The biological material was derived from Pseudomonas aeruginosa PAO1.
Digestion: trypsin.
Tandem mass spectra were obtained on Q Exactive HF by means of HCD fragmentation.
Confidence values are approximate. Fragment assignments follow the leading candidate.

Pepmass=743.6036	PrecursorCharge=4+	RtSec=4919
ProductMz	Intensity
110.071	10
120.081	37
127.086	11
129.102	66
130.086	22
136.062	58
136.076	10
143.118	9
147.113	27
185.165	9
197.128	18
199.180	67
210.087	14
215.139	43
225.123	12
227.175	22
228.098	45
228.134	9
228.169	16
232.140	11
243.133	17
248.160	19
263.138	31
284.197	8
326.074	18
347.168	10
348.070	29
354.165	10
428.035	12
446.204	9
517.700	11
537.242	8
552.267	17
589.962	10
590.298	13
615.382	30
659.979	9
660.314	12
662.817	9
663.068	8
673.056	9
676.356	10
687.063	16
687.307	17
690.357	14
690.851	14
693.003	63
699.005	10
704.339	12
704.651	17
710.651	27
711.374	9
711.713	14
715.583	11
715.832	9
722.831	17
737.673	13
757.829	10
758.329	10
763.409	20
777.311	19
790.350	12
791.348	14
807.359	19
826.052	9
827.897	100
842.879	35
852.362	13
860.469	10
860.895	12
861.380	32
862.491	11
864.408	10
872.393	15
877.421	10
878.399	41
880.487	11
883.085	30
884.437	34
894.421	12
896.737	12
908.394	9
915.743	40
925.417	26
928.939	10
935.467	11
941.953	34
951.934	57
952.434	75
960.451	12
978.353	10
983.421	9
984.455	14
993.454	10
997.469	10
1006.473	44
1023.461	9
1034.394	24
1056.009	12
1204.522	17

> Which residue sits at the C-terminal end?
Lysine (K).

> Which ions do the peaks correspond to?
147.113 = y1 +K, 248.160 = y2 +T, 676.356 = y6, 894.421 = y8 +SM, 1023.461 = y9 +E, 722.831 = y12^2 +HHF, 827.897 = y14^2 +PL, 552.267 = y14^3, 884.437 = y15^2 +L, 589.962 = y15^3, 941.953 = y16^2 +D, 1006.473 = y17^2 +E, 1056.009 = y18^2 +V, 704.339 = y18^3, 896.737 = y24^3, 915.743 = y25^3 +G, 687.063 = y25^4, 227.175 = b2 +II, 284.197 = b3 +G, 790.350 = b8, 861.380 = b9 +A, 960.451 = b10 +V, 1204.522 = b12 +ED, 129.102 = y1-H2O, 130.086 = y1-NH3, 997.469 = y17-H2O^2, 763.409 = b9-H3PO4, 199.180 = a2, 228.134 = int(GAV), 110.071 = imm. H, 120.081 = imm. F, 590.298 = y15^3 isotope

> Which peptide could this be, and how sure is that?
1. IIGPQS[Phospho]GGAVEDLPLHHFESMGEIETK (0.99)